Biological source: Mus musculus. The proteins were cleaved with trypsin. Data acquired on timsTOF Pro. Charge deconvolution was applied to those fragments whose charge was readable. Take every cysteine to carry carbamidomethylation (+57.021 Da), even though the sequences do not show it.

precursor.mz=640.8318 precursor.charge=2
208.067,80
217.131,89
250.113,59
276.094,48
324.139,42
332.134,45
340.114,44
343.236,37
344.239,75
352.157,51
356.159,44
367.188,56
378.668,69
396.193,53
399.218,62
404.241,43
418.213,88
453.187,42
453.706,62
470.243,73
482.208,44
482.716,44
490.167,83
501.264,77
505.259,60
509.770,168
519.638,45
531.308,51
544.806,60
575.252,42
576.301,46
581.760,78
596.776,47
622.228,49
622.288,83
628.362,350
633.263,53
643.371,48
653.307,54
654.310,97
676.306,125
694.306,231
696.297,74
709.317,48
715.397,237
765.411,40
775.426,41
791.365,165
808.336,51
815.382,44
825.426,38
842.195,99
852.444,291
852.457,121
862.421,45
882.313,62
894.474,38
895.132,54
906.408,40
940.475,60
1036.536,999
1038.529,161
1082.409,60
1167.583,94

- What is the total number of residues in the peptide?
  Length: 12 residues.

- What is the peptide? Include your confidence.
  #1 LMPSHSPSTPVK (very high)

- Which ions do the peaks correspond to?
  343.24 y3+, 418.21 y8-NH3++, 470.24 y9++, 509.77 y10-H2O++, 531.31 y5+, 628.36 y6+, 653.31 b6+, 715.40 y7+, 852.46 y8+, 1036.54 y10+, 1167.58 y11+